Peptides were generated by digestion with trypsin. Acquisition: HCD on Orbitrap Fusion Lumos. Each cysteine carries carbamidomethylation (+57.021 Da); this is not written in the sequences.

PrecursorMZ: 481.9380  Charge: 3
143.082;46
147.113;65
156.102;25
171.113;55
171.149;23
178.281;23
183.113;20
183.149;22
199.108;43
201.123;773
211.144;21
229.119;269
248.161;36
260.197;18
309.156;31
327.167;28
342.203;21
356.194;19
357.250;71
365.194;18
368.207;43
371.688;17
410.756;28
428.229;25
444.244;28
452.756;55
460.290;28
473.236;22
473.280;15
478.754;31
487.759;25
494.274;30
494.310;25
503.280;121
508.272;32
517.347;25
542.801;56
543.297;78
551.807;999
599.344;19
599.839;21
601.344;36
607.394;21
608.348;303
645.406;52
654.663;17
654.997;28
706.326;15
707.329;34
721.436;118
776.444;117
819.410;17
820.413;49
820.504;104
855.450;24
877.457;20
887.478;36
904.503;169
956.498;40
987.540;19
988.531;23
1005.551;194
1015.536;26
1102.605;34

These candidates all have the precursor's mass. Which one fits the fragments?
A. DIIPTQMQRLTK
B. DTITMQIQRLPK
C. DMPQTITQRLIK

Answer A: DIIPTQMQRLTK. Number of matched b and y ions: 14 for A, 2 for B and 2 for C.

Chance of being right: 0.99
Marked peaks: 147.113 is y1; 171.113 is int(PT-CO); 183.149 is int(IP-CO); 199.108 is int(PT); 201.123 is a2; 211.144 is int(IP); 229.119 is b2; 248.161 is y2; 309.156 is int(PTQ-H2O); 327.167 is int(PTQ); 342.203 is b3; 368.207 is y9(3+); 444.244 is y7-NH3(2+); 452.756 is y7(2+); 494.274 is y8-H2O(2+); 503.280 is y8(2+); 517.347 is y4; 542.801 is y9-H2O(2+); 543.297 is y9-NH3(2+); 551.807 is y9(2+); 599.344 is y10-H2O(2+); 599.839 is y10-NH3(2+); 608.348 is y10(2+); 645.406 is y5; 776.444 is y6; 887.478 is y7-NH3; 904.503 is y7; 987.540 is y8-H2O; 988.531 is y8-NH3; 1005.551 is y8; 1102.605 is y9